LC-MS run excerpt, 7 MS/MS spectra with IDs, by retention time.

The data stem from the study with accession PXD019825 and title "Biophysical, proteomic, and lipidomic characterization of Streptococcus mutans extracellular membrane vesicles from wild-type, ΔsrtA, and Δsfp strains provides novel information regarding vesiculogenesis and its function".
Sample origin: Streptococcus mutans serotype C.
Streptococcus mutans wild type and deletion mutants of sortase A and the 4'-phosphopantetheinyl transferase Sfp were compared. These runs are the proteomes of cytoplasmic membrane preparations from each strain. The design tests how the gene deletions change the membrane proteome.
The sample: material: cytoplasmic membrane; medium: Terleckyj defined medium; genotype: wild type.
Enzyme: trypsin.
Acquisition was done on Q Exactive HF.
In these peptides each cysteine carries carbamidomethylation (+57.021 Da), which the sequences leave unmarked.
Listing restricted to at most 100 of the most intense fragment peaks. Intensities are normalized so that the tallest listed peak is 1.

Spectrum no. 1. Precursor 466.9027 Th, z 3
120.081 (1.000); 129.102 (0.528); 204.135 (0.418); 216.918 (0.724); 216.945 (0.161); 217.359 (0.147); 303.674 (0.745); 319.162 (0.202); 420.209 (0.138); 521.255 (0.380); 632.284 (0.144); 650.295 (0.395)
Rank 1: LKAGMTFETTDGK (prob. 0.90)
Annotation: [(204.135, "y2"), (319.162, "y3"), (420.209, "y4"), (521.255, "y5"), (650.295, "y6"), (129.102, "y1-H2O"), (632.284, "y6-H2O"), (120.081, "imm F")]

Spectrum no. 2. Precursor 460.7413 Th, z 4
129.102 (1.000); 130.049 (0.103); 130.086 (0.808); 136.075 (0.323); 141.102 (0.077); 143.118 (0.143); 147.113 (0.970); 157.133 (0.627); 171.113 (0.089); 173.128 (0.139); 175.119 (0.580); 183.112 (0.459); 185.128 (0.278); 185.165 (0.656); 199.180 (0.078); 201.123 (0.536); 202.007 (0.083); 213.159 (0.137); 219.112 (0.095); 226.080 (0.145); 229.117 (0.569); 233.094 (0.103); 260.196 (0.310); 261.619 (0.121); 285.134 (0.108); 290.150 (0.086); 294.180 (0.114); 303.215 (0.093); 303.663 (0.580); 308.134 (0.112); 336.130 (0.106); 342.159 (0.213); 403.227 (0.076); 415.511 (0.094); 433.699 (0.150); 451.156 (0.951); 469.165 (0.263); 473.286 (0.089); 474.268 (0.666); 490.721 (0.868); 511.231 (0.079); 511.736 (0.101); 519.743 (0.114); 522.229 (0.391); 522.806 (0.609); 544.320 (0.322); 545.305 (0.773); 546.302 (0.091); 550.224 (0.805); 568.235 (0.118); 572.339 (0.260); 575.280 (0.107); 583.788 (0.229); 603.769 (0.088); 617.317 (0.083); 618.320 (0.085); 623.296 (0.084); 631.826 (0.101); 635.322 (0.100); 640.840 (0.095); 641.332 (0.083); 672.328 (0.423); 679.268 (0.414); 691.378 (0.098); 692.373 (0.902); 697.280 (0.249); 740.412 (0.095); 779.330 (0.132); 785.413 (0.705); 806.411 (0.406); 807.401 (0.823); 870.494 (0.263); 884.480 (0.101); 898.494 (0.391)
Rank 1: ESHDVEVSALRDELLK (prob. 0.90)
Annotation: [(147.113, "y1"), (260.196, "y2"), (522.806, "y9^2+"), (572.339, "y10^2+"), (469.165, "b4"), (568.235, "b5"), (697.280, "b6"), (129.102, "y1-H2O"), (130.086, "y1-NH3"), (336.130, "b3-H2O"), (451.156, "b4-H2O"), (226.080, "b4-H2O^2+"), (550.224, "b5-H2O"), (679.268, "b6-H2O")]

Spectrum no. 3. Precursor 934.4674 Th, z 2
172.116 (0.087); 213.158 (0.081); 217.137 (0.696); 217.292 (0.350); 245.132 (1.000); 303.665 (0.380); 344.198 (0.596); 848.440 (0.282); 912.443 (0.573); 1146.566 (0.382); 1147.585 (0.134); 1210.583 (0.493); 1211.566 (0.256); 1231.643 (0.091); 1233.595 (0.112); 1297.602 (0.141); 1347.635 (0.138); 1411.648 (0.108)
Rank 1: MIVLNSPSNPTGM[+15.9949]IYSK (prob. 0.90)
Annotation: [(912.443, "y8"), (1210.583, "y11"), (1297.602, "y12"), (1411.648, "y13"), (245.132, "b2"), (344.198, "b3"), (1146.566, "y11-CH4SO"), (217.137, "a2"), (213.158, "internal-IV")]

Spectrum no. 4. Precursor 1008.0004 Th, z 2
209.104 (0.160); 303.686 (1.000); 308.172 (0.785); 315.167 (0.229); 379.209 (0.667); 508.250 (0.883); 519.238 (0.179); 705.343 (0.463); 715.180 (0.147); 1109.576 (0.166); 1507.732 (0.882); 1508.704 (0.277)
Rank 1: GLHAEPWDKYISVADEGK (prob. 0.90)
Annotation: [(519.238, "y5"), (705.343, "y7"), (1109.576, "y10"), (1507.732, "y13"), (308.172, "b3"), (379.209, "b4"), (508.250, "b5"), (315.167, "y3-H2O"), (209.104, "internal-HA")]

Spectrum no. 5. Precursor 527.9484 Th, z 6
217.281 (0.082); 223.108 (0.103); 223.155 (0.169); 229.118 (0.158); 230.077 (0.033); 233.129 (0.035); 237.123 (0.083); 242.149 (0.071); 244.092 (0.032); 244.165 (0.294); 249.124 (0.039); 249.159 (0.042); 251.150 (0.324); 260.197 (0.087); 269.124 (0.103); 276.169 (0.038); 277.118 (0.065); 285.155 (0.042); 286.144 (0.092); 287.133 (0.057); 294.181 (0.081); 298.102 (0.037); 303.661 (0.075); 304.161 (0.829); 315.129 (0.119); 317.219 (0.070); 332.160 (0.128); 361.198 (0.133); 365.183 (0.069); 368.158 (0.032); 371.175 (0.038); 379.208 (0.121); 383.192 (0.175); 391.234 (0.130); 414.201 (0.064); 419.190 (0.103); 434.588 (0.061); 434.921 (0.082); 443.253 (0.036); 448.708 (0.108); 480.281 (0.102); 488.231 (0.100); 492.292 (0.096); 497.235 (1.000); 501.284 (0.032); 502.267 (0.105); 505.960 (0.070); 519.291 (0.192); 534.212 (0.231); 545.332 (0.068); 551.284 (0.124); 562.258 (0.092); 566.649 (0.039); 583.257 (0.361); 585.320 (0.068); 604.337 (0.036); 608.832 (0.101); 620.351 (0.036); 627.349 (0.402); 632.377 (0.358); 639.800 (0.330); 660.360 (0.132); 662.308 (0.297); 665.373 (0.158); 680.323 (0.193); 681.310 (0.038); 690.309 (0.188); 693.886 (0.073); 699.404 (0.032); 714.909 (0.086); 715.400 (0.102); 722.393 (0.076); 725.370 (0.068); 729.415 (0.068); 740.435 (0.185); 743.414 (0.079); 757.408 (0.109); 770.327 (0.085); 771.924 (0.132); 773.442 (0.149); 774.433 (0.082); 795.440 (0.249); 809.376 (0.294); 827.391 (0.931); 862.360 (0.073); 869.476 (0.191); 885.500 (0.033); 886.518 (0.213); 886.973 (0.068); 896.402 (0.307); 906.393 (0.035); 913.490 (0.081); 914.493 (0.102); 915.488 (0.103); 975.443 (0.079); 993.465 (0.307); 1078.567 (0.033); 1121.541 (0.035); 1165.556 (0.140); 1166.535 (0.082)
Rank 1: HLQLAGHKPYALVGGATGLIGDPSFKDDER (prob. 0.90)
Annotation: [(304.161, "y2"), (419.190, "y3"), (534.212, "y4"), (662.308, "y5"), (809.376, "y6"), (896.402, "y7"), (448.708, "y7^2+"), (993.465, "y8"), (497.235, "y8^2+"), (583.257, "y10^2+"), (639.800, "y11^2+"), (251.150, "b2"), (379.208, "b3"), (492.292, "b4"), (620.351, "b6"), (757.408, "b7"), (885.500, "b8"), (443.253, "b8^2+"), (608.832, "b11^2+"), (665.373, "b12^2+"), (714.909, "b13^2+"), (743.414, "b14^2+"), (771.924, "b15^2+"), (915.488, "b27^3+"), (287.133, "y2-NH3"), (975.443, "y8-H2O"), (488.231, "y8-H2O^2+"), (361.198, "b3-H2O"), (223.155, "a2"), (729.415, "a7"), (242.149, "internal-LQ"), (276.169, "internal-FK"), (285.155, "internal-VGGA"), (332.160, "internal-PYA"), (383.192, "internal-IGDP"), (690.309, "internal-PSFKDD")]

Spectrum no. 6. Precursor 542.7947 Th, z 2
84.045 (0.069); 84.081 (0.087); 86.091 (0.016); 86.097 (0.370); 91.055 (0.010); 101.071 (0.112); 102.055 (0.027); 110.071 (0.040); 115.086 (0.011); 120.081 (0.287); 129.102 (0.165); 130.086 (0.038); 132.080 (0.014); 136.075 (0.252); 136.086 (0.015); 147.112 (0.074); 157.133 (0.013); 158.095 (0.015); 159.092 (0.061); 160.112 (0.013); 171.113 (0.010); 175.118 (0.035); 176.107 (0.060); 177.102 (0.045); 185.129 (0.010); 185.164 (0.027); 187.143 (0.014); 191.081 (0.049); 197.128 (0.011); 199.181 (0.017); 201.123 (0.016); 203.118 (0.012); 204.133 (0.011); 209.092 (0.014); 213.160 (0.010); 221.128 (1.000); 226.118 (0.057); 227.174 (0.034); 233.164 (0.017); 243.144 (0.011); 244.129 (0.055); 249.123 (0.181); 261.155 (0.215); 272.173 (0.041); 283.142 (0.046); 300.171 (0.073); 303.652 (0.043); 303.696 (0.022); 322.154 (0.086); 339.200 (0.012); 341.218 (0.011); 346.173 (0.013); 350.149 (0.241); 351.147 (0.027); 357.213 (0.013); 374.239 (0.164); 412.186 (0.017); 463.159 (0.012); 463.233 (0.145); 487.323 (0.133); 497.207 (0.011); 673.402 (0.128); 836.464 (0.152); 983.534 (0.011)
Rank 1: TFYWLINK (prob. 0.99)
Annotation: [(147.112, "y1"), (261.155, "y2"), (374.239, "y3"), (487.323, "y4"), (673.402, "y5"), (836.464, "y6"), (983.534, "y7"), (249.123, "b2"), (412.186, "b3"), (129.102, "y1-H2O"), (130.086, "y1-NH3"), (243.144, "y2-H2O"), (244.129, "y2-NH3"), (357.213, "y3-NH3"), (221.128, "a2"), (199.181, "internal-LI-CO"), (227.174, "internal-LI"), (272.173, "internal-WL-CO"), (300.171, "internal-WL"), (322.154, "internal-YW-CO"), (341.218, "internal-LIN"), (350.149, "internal-YW"), (463.233, "internal-YWL"), (84.081, "imm K-NH3"), (86.097, "imm L/I"), (120.081, "imm F"), (136.075, "imm Y"), (159.092, "imm W")]

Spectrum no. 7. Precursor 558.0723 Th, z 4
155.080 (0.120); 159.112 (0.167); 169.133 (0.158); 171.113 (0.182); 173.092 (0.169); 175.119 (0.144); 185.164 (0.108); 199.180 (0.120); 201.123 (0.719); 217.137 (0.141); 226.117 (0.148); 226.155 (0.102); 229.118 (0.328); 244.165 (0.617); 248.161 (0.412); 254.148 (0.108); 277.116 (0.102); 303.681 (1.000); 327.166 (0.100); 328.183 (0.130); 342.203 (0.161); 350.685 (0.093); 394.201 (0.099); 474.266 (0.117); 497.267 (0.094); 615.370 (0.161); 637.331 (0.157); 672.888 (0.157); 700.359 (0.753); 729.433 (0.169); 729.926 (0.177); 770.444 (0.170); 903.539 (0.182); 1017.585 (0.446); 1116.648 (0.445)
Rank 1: VATAATASVLDIVNSDKLLVTK (prob. 0.90)
Annotation: [(248.161, "y2"), (903.539, "y8"), (1017.585, "y9"), (1116.648, "y10"), (615.370, "y11^2+"), (672.888, "y12^2+"), (729.433, "y13^2+"), (171.113, "b2"), (770.444, "y14-NH3^2+"), (254.148, "b3-H2O"), (497.267, "b6-H2O"), (244.165, "a3"), (328.183, "internal-VLD"), (342.203, "internal-LDI")]